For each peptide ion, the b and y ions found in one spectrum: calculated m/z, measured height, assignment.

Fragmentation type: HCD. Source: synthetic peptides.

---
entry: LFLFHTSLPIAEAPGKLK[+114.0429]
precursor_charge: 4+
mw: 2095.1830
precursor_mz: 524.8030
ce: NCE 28
peak_mz: [261.156, 328.708, 364.227, 379.892, 464.267, 480.271, 502.335, 528.797, 559.356, 569.335, 585.340, 620.858, 656.409, 685.379, 727.446, 759.419, 846.451, 856.489, 927.526, 959.535, 1056.588, 1169.672, 1240.709]
h: [7, 80, 9, 2, 3, 5, 2, 23, 15, 7, 10, 14, 100, 6, 13, 2, 7, 6, 6, 17, 2, 4, 3]
label: ["y1", "y5^2", "y6^2", "y10^3", "y8^2", "b8^2", "y3", "b9^2", "y4", "y10^2", "b10^2", "b11^2", "y5", "b12^2", "y6", "b6", "b7", "y7", "y8", "b8", "b9", "b10", "b11"]

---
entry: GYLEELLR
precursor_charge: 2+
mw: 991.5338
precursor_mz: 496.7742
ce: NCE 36
peak_mz: [175.119, 221.092, 288.203, 334.176, 386.732, 401.287, 530.330, 659.372, 772.456]
h: [32, 32, 11, 3, 1, 24, 60, 100, 82]
label: ["y1", "b2", "y2", "b3", "y6^2", "y3", "y4", "y5", "y6"]

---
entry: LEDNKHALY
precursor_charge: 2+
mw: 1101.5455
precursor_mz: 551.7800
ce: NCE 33
peak_mz: [182.081, 243.134, 295.165, 358.161, 369.182, 373.203, 404.701, 430.717, 461.243, 495.238, 503.261, 600.299, 631.356, 737.358, 745.399, 808.395, 860.426, 921.479, 989.469]
h: [65, 58, 31, 14, 36, 6, 72, 18, 42, 36, 36, 4, 12, 8, 14, 100, 62, 11, 29]
label: ["y1", "b2", "y2", "b3", "b6^2", "y6^2", "b7^2", "y7^2", "b8^2", "y8^2", "y4", "b5", "y5", "b6", "y6", "b7", "y7", "b8", "y8"]

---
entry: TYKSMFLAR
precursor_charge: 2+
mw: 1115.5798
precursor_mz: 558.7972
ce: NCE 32
peak_mz: [175.119, 246.156, 265.118, 359.240, 426.742, 480.245, 506.309, 508.273, 637.349, 724.381, 852.476, 1015.539]
h: [14, 3, 7, 4, 33, 5, 11, 9, 20, 100, 56, 2]
label: ["y1", "y2", "b2", "y3", "y7^2", "b4", "y4", "y8^2", "y5", "y6", "y7", "y8"]